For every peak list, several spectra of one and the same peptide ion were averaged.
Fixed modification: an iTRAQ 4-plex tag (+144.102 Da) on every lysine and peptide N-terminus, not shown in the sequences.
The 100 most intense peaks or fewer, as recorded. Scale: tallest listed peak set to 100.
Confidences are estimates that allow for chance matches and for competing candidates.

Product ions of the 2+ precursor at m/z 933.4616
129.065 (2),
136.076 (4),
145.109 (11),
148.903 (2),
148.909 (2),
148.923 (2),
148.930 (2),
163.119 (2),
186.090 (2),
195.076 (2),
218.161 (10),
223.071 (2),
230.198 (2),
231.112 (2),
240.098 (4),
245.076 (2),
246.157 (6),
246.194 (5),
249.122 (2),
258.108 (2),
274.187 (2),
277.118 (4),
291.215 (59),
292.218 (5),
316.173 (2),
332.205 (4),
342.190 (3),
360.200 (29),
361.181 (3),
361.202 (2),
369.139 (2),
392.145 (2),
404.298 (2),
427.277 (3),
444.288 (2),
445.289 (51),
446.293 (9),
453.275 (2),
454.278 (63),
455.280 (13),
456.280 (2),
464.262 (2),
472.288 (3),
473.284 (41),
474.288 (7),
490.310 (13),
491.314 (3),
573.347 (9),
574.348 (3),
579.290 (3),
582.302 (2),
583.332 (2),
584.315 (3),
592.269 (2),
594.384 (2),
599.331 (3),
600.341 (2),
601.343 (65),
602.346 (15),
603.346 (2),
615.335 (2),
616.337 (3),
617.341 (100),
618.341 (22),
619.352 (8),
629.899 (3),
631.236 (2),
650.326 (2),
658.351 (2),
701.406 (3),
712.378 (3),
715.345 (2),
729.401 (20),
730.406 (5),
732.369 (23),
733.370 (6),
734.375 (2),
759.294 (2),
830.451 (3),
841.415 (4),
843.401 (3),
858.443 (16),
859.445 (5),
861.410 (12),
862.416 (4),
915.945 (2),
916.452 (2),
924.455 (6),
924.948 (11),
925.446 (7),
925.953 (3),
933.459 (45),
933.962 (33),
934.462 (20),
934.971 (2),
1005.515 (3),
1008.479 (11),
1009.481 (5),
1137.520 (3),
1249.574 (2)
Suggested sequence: TNLQQEFEDYYK
ID confidence: secure, 99%
Elemental formula: C79[13C]6H124N18[15N]2O27
Cleavages seen: 11 of 11
Stretches of unproven order: none
Assigned peaks: 617.341 y3; 601.343 b4; 454.278 y2; 291.215 y1; 445.289 a3; 933.459 precursor^2; 473.284 b3; 933.962 precursor^2 M+1; 360.200 b2; 732.369 y4; 618.341 y3 M+1; 729.401 b5; 934.462 precursor^2 M+2; 858.443 b6; 602.346 b4 M+1; 455.280 y2 M+1; 861.410 y5; 924.948 precursor-NH3^2; 145.109 intact tag; 1008.479 y6; 218.161 a1; 573.347 a4; 446.293 a3 M+1; 619.352 y3 M+2; 925.446 precursor-NH3^2 M+1; 474.288 b3 M+1; 733.370 y4 M+1; 924.455 precursor-H2O^2; 246.157 b1; 859.445 b6 M+1; 1009.481 y6 M+1; 292.218 y1 M+1; 730.406 b5 M+1; 136.076 Imm-Y; 862.416 y5 M+1; 277.118 internal EF; 240.098 internal QE-H2O; 332.205 a2; 841.415 b6-NH3; 584.315 b4-NH3; 574.348 a4 M+1; 1137.520 y7; 925.953 precursor-NH3^2 M+2; 701.406 a5; 843.401 y5-H2O; 830.451 a6; 342.190 b2-H2O; 712.378 b5-NH3; 1005.515 b7; 599.331 y3-H2O; 274.187 y1-NH3; 583.332 b4-H2O; 734.375 y4 M+2; 249.122 internal EF-CO; 934.971 precursor^2 M+3; 603.346 b4 M+2; 392.145 internal FED; 258.108 internal QE; 456.280 y2 M+2; 361.202 b2 M+1; 715.345 y4-NH3; 245.076 internal ED; 1249.574 b9

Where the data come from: Organism: Plasmodium falciparum. How were the ions fragmented? By HCD.